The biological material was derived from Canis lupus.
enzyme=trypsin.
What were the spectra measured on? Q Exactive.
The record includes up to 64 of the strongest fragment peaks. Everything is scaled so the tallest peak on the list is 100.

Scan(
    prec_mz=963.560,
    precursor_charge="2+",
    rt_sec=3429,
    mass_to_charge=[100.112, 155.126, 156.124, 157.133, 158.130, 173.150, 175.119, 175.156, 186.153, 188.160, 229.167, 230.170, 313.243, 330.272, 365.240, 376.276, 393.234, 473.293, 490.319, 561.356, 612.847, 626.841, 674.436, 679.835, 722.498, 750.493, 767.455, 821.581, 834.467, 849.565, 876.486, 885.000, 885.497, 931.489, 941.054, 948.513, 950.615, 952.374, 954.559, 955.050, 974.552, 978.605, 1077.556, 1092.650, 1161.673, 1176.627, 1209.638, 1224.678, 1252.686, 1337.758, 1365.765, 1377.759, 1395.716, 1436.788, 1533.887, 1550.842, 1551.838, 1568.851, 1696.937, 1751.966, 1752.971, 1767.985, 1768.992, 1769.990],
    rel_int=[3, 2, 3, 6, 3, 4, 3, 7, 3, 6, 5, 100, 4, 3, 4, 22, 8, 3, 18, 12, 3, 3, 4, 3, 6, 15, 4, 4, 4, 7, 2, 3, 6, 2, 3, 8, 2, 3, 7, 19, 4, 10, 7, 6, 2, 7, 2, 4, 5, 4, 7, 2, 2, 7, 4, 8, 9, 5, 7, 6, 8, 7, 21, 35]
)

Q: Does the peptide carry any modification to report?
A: Yes, it carries a TMT 6/10/11-plex tag on the N-terminus, a TMT 6/10/11-plex tag on K2, carbamidomethylation on C6 and a TMT 6/10/11-plex tag on K10.

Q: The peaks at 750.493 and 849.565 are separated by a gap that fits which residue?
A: Delta = 99.072; match: valine (V) (residue mass 99.068).

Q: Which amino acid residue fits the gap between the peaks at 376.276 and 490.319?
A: The two peaks differ by 114.043; this matches asparagine (N), residue mass 114.043.

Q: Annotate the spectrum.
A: 376.276: y(1) +K(tmt), 490.319: y(2) +N, 561.356: y(3) +A, 674.436: y(4) +L, 834.467: y(5) +C(cam), 948.513: y(6) +N, 1077.556: y(7) +E, 1176.627: y(8) +V, 1533.887: y(9) +K(tmt), 767.455: y(9)^2, 393.234: b(1) +(tmt)-Y, 750.493: b(2) +K(tmt), 849.565: b(3) +V, 978.605: b(4) +E, 1092.650: b(5) +N, 1252.686: b(6) +C(cam), 626.841: b(6)^2, 1365.765: b(7) +L, 1436.788: b(8) +A, 1550.842: b(9) +N, 473.293: y(2)-NH3, 931.489: y(6)-NH3, 365.240: a(1), 722.498: a(2), 1224.678: a(6), 1337.758: a(7), 954.559: parent-H2O^2, 955.050: parent-NH3^2, 230.170: cleaved tag, 1551.838: b(9) 13C

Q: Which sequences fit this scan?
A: (tmt)-YK(tmt)VENC(cam)LANK(tmt)
Est. probability: 99%

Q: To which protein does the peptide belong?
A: Alpha-2-macroglobulin (A2M, A0A8C0PDB0), residues 558 to 567.